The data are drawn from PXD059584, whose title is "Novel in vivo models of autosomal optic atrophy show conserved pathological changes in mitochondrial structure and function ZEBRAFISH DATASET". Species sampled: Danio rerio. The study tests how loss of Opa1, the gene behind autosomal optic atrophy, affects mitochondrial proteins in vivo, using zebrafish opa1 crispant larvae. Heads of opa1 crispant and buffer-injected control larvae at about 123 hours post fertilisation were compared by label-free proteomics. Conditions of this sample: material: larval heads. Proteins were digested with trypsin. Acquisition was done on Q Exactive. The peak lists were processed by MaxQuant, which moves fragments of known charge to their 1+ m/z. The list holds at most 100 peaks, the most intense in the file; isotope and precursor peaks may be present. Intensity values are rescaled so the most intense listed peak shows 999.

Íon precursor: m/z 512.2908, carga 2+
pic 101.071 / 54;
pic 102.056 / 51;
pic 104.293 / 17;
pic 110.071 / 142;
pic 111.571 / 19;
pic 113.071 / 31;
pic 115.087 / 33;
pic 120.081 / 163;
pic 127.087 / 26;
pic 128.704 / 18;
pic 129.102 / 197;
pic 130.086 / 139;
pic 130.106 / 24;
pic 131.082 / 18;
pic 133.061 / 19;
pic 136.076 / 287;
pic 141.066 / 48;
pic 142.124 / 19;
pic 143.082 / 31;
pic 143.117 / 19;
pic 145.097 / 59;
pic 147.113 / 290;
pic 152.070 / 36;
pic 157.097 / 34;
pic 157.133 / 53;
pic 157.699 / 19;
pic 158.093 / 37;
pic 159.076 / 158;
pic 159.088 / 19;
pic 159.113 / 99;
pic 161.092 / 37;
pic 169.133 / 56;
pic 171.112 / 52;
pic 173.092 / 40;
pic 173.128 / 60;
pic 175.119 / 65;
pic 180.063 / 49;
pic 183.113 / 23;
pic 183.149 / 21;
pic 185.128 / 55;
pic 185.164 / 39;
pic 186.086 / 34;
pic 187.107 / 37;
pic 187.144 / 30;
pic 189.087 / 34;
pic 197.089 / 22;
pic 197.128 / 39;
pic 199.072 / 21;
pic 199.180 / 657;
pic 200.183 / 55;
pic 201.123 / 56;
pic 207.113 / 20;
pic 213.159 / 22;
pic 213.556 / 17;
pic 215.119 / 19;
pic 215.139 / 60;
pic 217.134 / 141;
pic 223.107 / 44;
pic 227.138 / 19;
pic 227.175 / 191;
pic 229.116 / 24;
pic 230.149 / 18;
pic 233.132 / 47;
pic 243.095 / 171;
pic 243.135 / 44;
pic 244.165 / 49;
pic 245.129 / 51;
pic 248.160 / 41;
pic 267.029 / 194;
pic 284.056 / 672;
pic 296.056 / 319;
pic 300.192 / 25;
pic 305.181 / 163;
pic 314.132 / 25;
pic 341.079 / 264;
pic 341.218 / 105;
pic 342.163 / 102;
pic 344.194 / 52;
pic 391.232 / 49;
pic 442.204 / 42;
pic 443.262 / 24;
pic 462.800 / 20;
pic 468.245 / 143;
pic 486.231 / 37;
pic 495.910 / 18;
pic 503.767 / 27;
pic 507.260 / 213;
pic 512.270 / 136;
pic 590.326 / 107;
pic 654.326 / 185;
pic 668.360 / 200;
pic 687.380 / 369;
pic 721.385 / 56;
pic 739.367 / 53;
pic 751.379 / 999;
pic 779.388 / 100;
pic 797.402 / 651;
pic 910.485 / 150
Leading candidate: LLESLYGTK
Probability correct: 99%
Modifications: none
Calculated mass: 1022.5648 Da
Precursor mass error: +2.2 ppm
Intensity explained: 33%
Bond coverage: 7 of 8
Organism: Danio rerio
Neutral mass: 1022.567 Da
Order taken from the database: S4-L5
Peak identities:
m/z 147.113: y1
m/z 248.160: y2
m/z 305.181: y3
m/z 468.245: y4
m/z 668.360: y6
m/z 797.402: y7
m/z 910.485: y8
m/z 227.175: b2
m/z 129.102: y1-H2O
m/z 130.086: y1-NH3
m/z 230.149: y2-H2O
m/z 779.388: y7-H2O
m/z 199.180: a2
m/z 102.056: imm(E)
m/z 136.076: imm(Y)
m/z 130.106: y1-H2O isotope
m/z 200.183: a2 isotope